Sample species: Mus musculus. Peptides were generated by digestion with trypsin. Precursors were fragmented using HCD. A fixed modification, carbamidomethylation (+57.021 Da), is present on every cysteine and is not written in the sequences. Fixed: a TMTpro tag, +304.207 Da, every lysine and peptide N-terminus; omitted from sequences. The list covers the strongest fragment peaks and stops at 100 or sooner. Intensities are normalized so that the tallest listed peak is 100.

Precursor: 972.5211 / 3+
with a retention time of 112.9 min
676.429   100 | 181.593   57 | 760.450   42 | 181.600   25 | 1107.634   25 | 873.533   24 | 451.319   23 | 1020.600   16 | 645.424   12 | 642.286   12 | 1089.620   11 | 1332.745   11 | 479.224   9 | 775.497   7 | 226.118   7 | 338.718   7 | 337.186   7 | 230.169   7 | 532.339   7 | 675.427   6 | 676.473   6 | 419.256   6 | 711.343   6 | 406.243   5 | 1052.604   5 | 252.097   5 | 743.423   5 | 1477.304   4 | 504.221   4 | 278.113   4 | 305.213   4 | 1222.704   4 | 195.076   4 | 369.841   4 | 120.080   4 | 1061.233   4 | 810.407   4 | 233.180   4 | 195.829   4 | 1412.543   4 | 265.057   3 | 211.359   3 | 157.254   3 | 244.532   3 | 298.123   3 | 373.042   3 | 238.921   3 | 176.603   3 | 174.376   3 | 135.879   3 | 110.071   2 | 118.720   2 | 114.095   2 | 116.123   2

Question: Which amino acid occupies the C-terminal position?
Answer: Lysine, K.

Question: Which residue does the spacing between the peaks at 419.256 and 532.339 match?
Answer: They sit 113.083 apart, and that matches leucine or isoleucine (L/I) (residue mass 113.084).

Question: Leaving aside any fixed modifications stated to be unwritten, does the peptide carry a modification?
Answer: Yes. Mods: phosphorylation on S11.

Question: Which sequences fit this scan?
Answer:
* NLLDLFSPQPS[Phospho]PGLNYVPQK	99%

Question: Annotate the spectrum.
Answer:
* 120.080 = F immonium
* 226.118 = int. PQ
* 265.057 = int. PS[Phospho]
* 278.113 = int. NY
* 305.213 = whole tag
* 338.718 = y_3^2
* 419.256 = b_1
* 451.319 = y_1
* 532.339 = b_2
* 645.424 = b_3
* 676.429 = y_3
* 743.423 = b_4-NH3
* 760.450 = b_4
* 775.497 = y_4
* 873.533 = b_5
* 1020.600 = b_6
* 1052.604 = y_6
* 1089.620 = b_7-H2O
* 1107.634 = b_7
* 1222.704 = y_8
* 1332.745 = b_9